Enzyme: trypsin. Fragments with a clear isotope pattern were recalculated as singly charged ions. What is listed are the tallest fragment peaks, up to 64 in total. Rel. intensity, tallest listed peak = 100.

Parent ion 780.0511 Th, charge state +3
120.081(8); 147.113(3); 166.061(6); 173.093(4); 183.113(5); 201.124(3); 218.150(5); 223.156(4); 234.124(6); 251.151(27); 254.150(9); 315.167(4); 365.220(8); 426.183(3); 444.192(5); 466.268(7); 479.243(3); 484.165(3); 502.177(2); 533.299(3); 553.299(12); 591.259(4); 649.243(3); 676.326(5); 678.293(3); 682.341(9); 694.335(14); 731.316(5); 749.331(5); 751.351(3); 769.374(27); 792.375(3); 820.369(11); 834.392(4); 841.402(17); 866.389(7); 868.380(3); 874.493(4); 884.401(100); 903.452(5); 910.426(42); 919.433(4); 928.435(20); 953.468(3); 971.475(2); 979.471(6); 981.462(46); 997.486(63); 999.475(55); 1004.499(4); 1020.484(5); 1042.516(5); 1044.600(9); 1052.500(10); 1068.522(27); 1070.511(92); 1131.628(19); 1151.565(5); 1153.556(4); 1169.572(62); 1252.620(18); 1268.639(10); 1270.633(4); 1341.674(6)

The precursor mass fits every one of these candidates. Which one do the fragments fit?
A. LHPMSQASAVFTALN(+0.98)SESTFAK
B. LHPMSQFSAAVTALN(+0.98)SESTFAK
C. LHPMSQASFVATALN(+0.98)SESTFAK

B - LHPMSQFSAAVTALN(+0.98)SESTFAK. Matched b and y ions stand at 17 for A, 22 for B and 18 for C.

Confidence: firm
Assigned peaks: [(120.08, "immonium F"), (147.11, "y1"), (173.09, "TA internal"), (183.11, "y3^2"), (201.12, "y2-NH3"), (218.15, "y2"), (223.16, "a2"), (251.15, "b2"), (365.22, "y3"), (444.19, "PMSQ internal"), (466.27, "y4"), (479.24, "b4"), (553.30, "y5"), (591.26, "PMSQF internal"), (676.33, "b6-H2O"), (678.29, "PMSQFS internal"), (682.34, "y6"), (694.34, "b6"), (769.37, "y7"), (841.40, "b7"), (866.39, "y8-H2O"), (884.40, "y8"), (910.43, "b8-H2O"), (928.44, "b8"), (971.48, "a9"), (979.47, "y9-H2O"), (981.46, "b9-H2O"), (997.49, "y9"), (999.48, "b9"), (1042.52, "a10"), (1052.50, "b10-H2O"), (1068.52, "y10"), (1070.51, "b10"), (1151.57, "b11-H2O"), (1169.57, "b11"), (1252.62, "b12-H2O"), (1268.64, "y12"), (1270.63, "b12"), (1341.67, "b13")]